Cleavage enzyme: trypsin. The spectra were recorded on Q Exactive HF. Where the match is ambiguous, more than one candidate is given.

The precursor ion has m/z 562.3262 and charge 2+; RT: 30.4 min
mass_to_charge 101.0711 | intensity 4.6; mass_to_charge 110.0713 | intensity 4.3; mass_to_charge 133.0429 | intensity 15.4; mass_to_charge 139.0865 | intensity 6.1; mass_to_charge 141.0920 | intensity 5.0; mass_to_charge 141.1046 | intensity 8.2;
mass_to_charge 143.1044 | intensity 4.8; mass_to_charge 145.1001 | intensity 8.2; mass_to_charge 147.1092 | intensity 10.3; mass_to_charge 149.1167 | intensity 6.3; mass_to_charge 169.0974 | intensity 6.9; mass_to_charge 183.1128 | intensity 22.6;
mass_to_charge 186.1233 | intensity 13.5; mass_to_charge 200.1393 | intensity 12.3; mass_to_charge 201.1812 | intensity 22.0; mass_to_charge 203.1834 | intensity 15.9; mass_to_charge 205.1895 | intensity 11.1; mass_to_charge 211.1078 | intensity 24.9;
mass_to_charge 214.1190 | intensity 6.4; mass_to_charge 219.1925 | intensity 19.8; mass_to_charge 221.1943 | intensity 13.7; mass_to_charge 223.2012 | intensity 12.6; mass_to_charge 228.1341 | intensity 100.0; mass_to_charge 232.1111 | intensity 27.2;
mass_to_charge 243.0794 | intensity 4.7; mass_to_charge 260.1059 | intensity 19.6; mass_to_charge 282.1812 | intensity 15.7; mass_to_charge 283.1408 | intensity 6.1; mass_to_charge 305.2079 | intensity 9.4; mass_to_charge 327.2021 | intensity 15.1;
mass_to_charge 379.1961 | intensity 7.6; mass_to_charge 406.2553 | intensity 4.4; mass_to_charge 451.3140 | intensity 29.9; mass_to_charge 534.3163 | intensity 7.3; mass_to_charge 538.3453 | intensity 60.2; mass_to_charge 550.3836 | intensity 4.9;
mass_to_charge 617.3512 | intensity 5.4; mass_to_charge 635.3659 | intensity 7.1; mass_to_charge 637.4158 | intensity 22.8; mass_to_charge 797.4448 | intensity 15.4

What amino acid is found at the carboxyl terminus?
Lysine [K].

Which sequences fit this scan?
LNVC(cam)VSK(itraq8)
Reliability: 0.99
Runners-up: nothing close

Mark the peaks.
imm. C(cam) (133.04) | NV-CO internal (186.12) | a2 (200.14) | b2-NH3 (211.11) | NV internal (214.12) | b2 (228.13) | VC(cam)-CO internal (232.11) | VC(cam) internal (260.11) | b3 (327.20) | y1 (451.31) | y2 (538.35) | y3 (637.42) | y4 (797.44)

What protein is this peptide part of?
Heteroous nuclear ribonucleoprotein L (HNRNPL, A0A452FHY4), residues 476 to 482; number of other genes with the same peptide: 9.

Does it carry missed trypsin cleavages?
No.